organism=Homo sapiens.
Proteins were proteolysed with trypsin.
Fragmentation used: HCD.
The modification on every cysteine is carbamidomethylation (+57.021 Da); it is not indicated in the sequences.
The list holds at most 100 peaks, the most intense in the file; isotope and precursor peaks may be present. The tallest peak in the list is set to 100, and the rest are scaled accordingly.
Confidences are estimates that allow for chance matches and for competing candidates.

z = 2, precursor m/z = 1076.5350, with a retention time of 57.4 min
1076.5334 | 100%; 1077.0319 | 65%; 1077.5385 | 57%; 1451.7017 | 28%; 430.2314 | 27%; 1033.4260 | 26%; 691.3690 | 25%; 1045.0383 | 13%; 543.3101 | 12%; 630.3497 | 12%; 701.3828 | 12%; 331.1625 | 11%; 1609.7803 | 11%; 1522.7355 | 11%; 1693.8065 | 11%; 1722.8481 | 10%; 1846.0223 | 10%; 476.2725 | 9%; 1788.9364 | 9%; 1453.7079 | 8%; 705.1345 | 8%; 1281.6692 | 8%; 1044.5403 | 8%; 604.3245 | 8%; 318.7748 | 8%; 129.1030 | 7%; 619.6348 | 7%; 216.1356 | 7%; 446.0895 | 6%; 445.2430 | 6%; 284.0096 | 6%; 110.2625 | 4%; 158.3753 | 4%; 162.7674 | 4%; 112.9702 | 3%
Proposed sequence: SKDVLSAAEVM[+15.9949]QWSQSLEK
Match probability: 99%
Other candidates: none
Chemical formula: C92H150N24O33S; Cleavages seen: 9 of 18; From protein: Regulator of G-protein signaling 1 (RGS1, Q08116); Organism: Homo sapiens; Observed mass: 2151.055 Da
Assigned peaks:
mz,ion
129.10,y1-18
216.14,b2
331.16,b3
430.23,b4
476.27,y4
543.31,b5
604.32,y5
630.35,b6
691.37,y6
701.38,b7
1044.54,p-64^2+
1045.04,p-64^2+ isotope
1076.53,p^2+
1077.03,p^2+ isotope
1077.54,p^2+ 2nd isotope
1451.70,y12
1522.74,y13
1609.78,y14
1722.85,y15